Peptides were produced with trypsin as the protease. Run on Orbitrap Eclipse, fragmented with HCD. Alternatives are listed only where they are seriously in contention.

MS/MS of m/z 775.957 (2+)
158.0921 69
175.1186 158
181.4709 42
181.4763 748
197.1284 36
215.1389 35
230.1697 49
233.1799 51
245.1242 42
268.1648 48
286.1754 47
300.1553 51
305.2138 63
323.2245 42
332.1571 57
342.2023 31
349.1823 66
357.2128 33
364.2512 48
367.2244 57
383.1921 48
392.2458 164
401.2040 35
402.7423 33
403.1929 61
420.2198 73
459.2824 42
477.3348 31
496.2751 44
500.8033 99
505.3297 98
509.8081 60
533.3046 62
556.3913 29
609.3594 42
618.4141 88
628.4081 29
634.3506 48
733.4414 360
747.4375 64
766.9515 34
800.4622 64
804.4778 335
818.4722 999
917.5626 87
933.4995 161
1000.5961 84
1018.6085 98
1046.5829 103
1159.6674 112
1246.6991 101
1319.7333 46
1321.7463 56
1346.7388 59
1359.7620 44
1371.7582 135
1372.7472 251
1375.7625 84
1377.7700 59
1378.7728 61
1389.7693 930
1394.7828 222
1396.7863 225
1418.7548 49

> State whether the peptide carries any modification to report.
Yes. Mods: a TMTpro tag on the N-terminus.

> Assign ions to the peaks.
| m/z | ion |
|---|---|
| 818.4722 | y8 |
| 733.4414 | b4 |
| 804.4778 | b5 |
| 392.2458 | b1 |
| 933.4995 | y9 |
| 175.1186 | y1 |
| 1159.6674 | y11 |
| 1046.5829 | y10 |
| 1018.6085 | b7 |
| 505.3297 | b2 |
| 618.4141 | b3 |
| 917.5626 | b6 |
| 1000.5961 | b7-H2O |
| 420.2198 | y4 |
| 158.0921 | y1-NH3 |
| 349.1823 | y3 |
| 747.4375 | y7 |
| 800.4622 | y8-H2O |
| 305.2138 | whole tag |
| 533.3046 | y5 |
| 403.1929 | y4-NH3 |
| 332.1571 | y3-NH3 |
| 300.1553 | internal LDA |
| 364.2512 | a1 |
| 634.3506 | y6 |
| 268.1648 | internal ALT-H2O |
| 286.1754 | internal ALT |
| 245.1242 | y2-NH3 |
| 197.1284 | internal LT-H2O |
| 215.1389 | internal LT |
| 401.2040 | internal DALT |
| 766.9515 | parent-H2O²⁺ |
| 342.2023 | internal LLD |
| 477.3348 | a2 |

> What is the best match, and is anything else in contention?
1. [+304.2071]-SLLDALTLASSR (99%)

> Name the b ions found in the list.
b1, b2, b3, b4, b5, b6 and b7.

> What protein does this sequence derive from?
ATP-sensitive inward rectifier potassium channel 11 (Kcnj11, Q61743, Mus musculus), residues 354 to 365.

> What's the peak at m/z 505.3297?
Assignment for m/z 505.3297: b2, i.e. the first 2 residues (SL), charge 1+.